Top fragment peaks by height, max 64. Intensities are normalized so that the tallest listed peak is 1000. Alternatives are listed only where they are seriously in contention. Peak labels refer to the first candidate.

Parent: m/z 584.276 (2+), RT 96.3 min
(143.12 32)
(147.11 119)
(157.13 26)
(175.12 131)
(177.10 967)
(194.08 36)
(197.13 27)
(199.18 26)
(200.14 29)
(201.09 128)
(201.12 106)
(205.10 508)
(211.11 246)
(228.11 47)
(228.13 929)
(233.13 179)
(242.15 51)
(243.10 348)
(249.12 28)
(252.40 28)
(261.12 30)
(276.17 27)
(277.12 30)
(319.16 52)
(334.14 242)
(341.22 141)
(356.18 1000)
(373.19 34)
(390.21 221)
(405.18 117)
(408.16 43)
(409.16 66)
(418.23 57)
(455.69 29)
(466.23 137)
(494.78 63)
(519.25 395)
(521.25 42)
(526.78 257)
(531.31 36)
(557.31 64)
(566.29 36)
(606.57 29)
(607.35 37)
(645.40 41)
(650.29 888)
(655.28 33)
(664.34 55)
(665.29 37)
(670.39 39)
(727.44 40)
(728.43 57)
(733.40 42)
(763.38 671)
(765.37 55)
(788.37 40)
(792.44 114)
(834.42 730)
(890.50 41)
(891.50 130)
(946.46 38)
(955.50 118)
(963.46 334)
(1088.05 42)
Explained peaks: y1 +R = 175.12, y2 +T = 276.17, y3 +N = 390.21, y4 +E = 519.25, y5 +M = 650.29, y6 +L = 763.38, y7 +A = 834.42, y8 +E = 963.46, b2 +GF = 205.10, b3 +E = 334.14, b4 +A = 405.18, y3-NH3 = 373.19, a2 = 177.10, internal-EA = 201.09, internal-FE-CO = 249.12, internal-FE = 277.12
Best hit: GFEALMENTR
Chance of being right: 0.99
Modifications: none | Calculated monoisotopic mass: 1166.5390 Da | Share of listed intensity explained: 51% | Backbone bonds with an ion: 8 of 9 | Protein match: Acriflavin resistance protein (B9G79_13595, A0A1Z3NAQ4) | Neutral mass: 1166.537 Da | Order not shown by the fragments: G1-F2

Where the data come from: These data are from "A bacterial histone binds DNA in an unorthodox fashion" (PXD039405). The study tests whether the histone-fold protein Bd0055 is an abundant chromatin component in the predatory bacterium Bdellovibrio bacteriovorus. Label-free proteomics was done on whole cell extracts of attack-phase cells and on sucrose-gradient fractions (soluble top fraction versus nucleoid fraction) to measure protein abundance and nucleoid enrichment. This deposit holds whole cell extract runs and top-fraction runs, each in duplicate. Sample conditions: organism: Bdellovibrio bacteriovorus; material: cells; extract: whole cell extract; method: Q Exactive, HCD, 120 min gradient. The protein sample was treated with trypsin for digestion. The fragments were produced by HCD.